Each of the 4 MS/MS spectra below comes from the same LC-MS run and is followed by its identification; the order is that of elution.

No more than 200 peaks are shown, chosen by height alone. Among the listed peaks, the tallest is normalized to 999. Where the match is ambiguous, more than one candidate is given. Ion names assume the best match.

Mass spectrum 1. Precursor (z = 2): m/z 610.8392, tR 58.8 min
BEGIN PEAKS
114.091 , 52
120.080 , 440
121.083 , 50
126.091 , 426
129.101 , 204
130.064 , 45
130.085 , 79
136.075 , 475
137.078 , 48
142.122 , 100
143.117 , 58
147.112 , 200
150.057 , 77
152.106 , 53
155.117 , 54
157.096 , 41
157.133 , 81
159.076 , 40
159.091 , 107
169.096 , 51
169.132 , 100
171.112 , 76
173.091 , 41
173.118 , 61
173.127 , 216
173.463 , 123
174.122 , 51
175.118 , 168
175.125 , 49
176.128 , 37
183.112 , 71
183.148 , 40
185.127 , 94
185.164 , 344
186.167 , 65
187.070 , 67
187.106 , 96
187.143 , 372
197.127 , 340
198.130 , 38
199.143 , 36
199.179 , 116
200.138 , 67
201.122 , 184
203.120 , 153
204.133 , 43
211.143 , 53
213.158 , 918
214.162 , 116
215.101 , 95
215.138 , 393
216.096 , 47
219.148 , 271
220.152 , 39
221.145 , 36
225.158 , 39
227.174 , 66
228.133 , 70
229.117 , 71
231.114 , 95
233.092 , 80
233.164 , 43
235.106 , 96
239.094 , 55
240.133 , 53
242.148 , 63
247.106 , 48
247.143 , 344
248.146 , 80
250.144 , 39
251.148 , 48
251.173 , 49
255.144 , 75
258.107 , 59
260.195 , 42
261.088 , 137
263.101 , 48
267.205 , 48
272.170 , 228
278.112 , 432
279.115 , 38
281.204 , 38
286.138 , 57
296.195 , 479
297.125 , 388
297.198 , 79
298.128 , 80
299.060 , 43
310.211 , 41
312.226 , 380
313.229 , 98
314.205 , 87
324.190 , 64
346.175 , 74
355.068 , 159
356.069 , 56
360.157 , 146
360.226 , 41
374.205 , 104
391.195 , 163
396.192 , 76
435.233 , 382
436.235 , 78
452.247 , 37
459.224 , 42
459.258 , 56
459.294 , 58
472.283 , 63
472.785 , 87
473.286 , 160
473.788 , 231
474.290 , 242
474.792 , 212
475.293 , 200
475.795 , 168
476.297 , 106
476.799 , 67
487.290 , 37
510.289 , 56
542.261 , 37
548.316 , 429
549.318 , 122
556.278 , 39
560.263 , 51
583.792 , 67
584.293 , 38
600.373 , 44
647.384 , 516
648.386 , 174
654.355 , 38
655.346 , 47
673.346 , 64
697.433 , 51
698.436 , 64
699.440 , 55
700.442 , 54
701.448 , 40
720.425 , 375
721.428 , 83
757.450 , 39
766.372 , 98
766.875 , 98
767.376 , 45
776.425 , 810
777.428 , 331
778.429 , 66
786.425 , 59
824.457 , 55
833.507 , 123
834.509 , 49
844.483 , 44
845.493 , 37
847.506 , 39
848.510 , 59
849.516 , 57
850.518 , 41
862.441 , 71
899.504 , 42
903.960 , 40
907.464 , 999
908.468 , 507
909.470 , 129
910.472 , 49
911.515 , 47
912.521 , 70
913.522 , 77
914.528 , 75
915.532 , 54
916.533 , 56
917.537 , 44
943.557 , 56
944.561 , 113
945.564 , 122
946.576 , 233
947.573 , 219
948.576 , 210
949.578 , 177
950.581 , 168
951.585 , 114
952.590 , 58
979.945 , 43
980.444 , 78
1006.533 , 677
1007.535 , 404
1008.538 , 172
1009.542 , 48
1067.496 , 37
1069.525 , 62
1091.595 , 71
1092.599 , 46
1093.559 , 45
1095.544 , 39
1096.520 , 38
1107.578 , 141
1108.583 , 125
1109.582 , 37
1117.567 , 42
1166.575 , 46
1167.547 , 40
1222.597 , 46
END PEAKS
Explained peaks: 136.075 [imm(Y)], 137.078 [imm(Y)+i], 175.118 [y1], 187.143 [a2], 197.127 [b2-18], 198.130 [b2-18+i], 215.138 [b2], 255.144 [y2-17], 272.170 [y2], 296.195 [b3-18], 297.198 [b3-18+i], 314.205 [b3], 360.157 [int(VME)], 374.205 [int(IYP)], 435.233 [y3], 436.235 [y3+i], 459.224 [int(VMEV)], 548.316 [y4], 549.318 [y4+i], 556.278 [b5-18], 647.384 [y5], 648.386 [y5+i], 655.346 [b6-18], 776.425 [y6], 777.428 [y6+i], 778.429 [y6+2i], 907.464 [y7], 908.468 [y7+i], 909.470 [y7+2i], 910.472 [y7+3i], 1006.533 [y8], 1007.535 [y8+i], 1008.538 [y8+2i], 1009.542 [y8+3i], 1107.578 [y9], 1108.583 [y9+i], 1109.582 [y9+2i]
Top hit: LTVMEVIYPR (prob. 99%)
Explained intensity: 37%
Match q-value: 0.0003
Measured neutral mass: 1219.664 Da

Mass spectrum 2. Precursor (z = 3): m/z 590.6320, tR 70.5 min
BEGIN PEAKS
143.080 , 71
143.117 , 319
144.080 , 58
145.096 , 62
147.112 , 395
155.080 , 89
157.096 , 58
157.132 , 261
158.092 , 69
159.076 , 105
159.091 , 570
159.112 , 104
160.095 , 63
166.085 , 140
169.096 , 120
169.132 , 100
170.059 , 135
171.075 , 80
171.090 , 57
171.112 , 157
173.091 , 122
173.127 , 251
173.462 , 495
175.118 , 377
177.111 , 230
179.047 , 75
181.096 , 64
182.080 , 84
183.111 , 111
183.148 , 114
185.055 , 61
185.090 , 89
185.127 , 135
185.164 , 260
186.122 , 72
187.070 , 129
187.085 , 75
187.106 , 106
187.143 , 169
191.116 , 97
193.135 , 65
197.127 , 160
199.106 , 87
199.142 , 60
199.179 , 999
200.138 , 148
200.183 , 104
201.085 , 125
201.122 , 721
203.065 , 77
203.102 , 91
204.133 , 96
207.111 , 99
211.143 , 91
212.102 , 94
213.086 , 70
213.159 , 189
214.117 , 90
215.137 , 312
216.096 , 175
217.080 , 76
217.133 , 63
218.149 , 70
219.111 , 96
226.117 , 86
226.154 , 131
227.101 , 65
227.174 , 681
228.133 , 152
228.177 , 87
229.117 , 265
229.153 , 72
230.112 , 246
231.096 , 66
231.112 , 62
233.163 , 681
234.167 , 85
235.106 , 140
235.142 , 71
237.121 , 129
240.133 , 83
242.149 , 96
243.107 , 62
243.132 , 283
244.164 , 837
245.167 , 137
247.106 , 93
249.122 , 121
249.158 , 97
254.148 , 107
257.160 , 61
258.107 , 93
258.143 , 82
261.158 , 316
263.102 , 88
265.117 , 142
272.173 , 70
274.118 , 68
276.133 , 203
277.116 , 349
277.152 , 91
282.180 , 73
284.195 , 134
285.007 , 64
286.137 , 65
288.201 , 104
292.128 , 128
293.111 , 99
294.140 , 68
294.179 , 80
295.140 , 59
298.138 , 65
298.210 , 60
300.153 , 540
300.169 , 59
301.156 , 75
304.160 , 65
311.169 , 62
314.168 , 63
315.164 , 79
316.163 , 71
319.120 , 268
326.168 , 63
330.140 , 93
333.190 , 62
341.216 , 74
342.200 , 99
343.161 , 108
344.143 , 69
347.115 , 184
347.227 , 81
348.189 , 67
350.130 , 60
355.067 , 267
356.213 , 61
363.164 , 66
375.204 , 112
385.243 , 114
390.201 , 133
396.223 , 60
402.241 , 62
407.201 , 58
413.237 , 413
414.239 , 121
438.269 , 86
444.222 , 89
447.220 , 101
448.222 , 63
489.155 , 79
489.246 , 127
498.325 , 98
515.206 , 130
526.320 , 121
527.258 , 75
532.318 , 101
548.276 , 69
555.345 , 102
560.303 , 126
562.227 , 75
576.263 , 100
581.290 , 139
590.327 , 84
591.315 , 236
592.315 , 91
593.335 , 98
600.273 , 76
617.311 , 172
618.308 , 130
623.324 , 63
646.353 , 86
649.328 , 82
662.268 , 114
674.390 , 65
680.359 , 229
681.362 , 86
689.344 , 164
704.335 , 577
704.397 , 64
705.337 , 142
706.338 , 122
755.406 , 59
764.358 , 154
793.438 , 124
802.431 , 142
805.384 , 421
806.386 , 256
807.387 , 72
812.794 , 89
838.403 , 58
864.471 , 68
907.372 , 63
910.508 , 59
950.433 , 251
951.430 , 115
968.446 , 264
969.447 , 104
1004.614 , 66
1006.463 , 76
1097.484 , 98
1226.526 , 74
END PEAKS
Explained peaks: 147.112 [y1], 199.179 [a2], 200.183 [a2+i], 226.154 [y2-18], 227.174 [b2], 228.177 [b2+i], 244.164 [y2], 245.167 [y2+i], 298.210 [b3], 300.153 [int(IAD)], 301.156 [int(IAD)+i], 330.140 [int(SQN)], 375.204 [y3], 385.243 [a4], 390.201 [int(IFE)], 413.237 [b4], 414.239 [b4+i], 447.220 [int(ADIF)], 448.222 [int(ADIF)+i], 489.246 [y4], 498.325 [a5], 526.320 [b5], 600.273 [y5-17], 704.335 [y6], 705.337 [y6+i], 706.338 [y6+2i], 802.431 [b7], 805.384 [y7], 806.386 [y7+i], 807.387 [y7+2i], 950.433 [y8-18], 951.430 [y8-18+i], 968.446 [y8], 969.447 [y8+i], 1097.484 [y9]
Top hit: IIADIFEYTSQNMPK (prob. 99%)
Explained intensity: 29%
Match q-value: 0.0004
Measured neutral mass: 1768.874 Da

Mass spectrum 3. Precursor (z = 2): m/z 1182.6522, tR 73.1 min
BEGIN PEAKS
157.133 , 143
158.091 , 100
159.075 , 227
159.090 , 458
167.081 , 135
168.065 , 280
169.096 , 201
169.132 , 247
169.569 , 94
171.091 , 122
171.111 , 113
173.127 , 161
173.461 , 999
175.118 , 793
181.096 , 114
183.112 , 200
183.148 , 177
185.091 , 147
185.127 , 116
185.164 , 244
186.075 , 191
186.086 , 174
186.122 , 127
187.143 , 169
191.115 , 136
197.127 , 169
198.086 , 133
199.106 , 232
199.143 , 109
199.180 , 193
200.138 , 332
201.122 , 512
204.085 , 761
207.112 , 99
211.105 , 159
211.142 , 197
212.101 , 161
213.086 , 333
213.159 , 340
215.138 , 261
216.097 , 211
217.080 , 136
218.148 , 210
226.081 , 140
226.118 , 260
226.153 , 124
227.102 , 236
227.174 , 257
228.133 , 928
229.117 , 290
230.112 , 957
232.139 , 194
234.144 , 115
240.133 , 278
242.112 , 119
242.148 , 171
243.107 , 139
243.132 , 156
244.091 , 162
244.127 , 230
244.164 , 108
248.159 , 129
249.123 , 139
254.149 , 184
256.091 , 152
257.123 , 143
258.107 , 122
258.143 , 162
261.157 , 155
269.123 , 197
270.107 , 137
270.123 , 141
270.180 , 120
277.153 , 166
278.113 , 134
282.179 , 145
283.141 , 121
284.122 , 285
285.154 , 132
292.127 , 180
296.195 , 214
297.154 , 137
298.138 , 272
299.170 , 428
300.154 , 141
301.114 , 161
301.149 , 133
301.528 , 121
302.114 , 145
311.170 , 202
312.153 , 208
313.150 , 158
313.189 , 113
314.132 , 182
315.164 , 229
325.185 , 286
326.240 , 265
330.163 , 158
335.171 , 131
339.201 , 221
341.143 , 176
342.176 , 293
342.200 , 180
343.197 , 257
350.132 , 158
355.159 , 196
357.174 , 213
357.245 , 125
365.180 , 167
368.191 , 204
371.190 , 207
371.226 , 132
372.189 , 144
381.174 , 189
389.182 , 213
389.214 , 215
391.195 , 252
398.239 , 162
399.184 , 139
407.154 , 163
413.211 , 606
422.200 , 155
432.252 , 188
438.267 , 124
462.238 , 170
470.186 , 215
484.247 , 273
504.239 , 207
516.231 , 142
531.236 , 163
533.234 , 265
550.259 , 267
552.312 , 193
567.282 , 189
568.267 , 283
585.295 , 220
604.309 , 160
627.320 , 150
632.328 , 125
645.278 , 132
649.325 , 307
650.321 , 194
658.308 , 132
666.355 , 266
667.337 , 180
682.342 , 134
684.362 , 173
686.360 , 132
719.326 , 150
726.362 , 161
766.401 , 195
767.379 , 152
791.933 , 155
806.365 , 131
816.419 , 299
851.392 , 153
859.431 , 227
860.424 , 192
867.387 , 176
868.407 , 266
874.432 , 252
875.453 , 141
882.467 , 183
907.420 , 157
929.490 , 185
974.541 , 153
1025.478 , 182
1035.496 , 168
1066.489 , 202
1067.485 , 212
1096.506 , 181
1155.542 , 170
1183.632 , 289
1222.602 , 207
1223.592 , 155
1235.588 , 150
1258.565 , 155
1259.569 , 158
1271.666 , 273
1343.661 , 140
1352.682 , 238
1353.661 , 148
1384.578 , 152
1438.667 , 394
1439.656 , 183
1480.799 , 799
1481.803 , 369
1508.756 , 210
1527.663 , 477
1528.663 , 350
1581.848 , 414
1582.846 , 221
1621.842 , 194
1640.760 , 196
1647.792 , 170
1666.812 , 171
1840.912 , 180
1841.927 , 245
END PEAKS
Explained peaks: 200.138 [a2], 211.105 [b2-17], 226.118 [int(PAG)], 228.133 [b2], 257.123 [int(ANA)], 258.143 [y2-17], 299.170 [b3], 325.185 [int(PAGV)], 342.176 [int(AGVN)], 371.226 [int(ATVV)], 372.189 [y3-17], 389.214 [y3], 413.211 [b4], 484.247 [b5], 504.239 [y4], 552.312 [int(PAGVNI)], 567.282 [b6-18], 568.267 [b6-17], 585.295 [b6], 666.355 [b7-18], 667.337 [b7-17], 684.362 [b7], 766.401 [b8-17], 816.419 [y7], 929.490 [y8], 1480.799 [y14], 1481.803 [y14+i], 1581.848 [y15], 1582.846 [y15+i]
Top hit: NLANATVVTPAGVNILNVVDNQK (prob. 99%)
Explained intensity: 20%
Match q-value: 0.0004
Measured neutral mass: 2363.290 Da

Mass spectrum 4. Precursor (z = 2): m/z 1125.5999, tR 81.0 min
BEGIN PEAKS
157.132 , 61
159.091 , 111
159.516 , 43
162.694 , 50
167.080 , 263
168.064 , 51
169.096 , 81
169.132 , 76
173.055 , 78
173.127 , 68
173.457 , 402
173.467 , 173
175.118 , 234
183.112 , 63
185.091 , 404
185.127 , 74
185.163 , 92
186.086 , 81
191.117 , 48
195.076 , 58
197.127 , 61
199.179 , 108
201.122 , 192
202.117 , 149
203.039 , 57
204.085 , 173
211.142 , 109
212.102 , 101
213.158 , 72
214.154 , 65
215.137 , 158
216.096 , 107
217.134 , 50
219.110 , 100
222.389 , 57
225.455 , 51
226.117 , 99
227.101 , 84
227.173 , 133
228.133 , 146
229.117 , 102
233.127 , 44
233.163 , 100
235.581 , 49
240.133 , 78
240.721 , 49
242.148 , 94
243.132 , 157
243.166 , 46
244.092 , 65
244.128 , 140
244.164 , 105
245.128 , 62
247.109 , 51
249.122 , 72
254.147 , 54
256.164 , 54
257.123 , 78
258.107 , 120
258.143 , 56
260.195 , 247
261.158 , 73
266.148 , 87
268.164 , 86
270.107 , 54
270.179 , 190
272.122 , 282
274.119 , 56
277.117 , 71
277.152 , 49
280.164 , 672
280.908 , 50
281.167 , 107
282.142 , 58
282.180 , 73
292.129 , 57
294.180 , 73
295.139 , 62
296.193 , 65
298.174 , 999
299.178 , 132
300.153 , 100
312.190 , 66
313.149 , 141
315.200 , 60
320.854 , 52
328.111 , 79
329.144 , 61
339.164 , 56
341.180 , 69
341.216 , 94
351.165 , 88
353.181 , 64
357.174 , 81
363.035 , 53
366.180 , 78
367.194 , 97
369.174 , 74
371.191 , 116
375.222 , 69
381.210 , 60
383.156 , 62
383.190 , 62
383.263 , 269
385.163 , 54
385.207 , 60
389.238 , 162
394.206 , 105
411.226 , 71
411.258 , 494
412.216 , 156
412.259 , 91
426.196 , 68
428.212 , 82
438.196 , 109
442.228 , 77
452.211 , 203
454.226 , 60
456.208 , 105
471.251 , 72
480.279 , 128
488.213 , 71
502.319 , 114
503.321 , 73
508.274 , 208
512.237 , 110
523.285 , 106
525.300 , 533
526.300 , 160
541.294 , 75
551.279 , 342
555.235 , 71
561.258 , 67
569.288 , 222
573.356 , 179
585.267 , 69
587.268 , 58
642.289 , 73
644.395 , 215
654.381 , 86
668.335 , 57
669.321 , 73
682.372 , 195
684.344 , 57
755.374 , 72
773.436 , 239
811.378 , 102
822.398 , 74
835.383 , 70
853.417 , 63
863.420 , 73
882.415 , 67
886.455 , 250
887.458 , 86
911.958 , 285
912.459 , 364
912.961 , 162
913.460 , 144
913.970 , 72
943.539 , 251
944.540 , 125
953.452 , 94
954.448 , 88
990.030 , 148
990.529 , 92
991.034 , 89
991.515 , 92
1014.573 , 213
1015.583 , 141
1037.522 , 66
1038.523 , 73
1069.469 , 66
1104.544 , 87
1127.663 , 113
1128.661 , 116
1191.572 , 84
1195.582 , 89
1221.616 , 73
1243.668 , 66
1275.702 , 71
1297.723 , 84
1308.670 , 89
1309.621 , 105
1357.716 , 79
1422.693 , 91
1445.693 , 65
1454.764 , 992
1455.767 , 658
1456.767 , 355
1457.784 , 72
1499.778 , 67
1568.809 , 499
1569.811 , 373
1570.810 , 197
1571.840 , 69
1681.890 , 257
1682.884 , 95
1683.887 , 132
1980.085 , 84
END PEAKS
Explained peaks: 173.055 [b2], 242.148 [int(LAG)], 243.166 [y2-17], 244.128 [a3], 254.147 [int(GVP)], 256.164 [int(AAL)], 260.195 [y2], 272.122 [b3], 280.164 [int(PSI-18)], 281.167 [int(PSI-18)+i], 298.174 [int(PSI)], 299.178 [int(PSI)+i], 300.153 [int(DLA)], 328.111 [int(PDD)], 341.180 [a4], 341.216 [int(IIN)], 351.165 [b4-18], 357.174 [int(DLAG)], 369.174 [b4], 371.191 [int(AGLE)], 385.207 [int(LEAA)], 389.238 [y3], 411.258 [int(PSII)], 412.259 [int(PSII)+i], 428.212 [a5], 438.196 [b5-18], 456.208 [b5], 502.319 [y4], 503.321 [y4+i], 525.300 [int(PSIIN)], 526.300 [int(PSIIN)+i], 541.294 [a6], 551.279 [b6-18], 569.288 [b6], 573.356 [y5], 644.395 [y6], 654.381 [a7], 682.372 [b7], 773.436 [y7], 943.539 [y9], 944.540 [y9+i], 990.030 [y19^2], 990.529 [y19^2+i], 991.034 [y19^2+2i], 1014.573 [y10], 1015.583 [y10+i], 1127.663 [y11], 1128.661 [y11+i], 1357.716 [y13], 1454.764 [y14], 1455.767 [y14+i], 1456.767 [y14+2i], 1568.809 [y15], 1569.811 [y15+i], 1570.810 [y15+2i], 1681.890 [y16], 1682.884 [y16+i], 1683.887 [y16+2i]
Top hit: DGVPSIINPDDLAGLEAALELK (prob. 99%)
Explained intensity: 47%
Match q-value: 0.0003
Measured neutral mass: 2249.185 Da

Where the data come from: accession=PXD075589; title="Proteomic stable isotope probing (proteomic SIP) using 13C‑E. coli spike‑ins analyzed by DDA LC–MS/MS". Fecal and culture pellets lysed in SDS/DTT with sonication, TCA/acetone precipitation, urea resolubilisation, iodoacetamide alkylation, FASP trypsin digestion, desalting; spike-in mixes analysed by nanoLC-MS/MS (XSelect CSH C18) on Orbitrap Fusion in DDA mode. Digested with trypsin. Mass spectrometer: Orbitrap Fusion. Fragmentation method: HCD.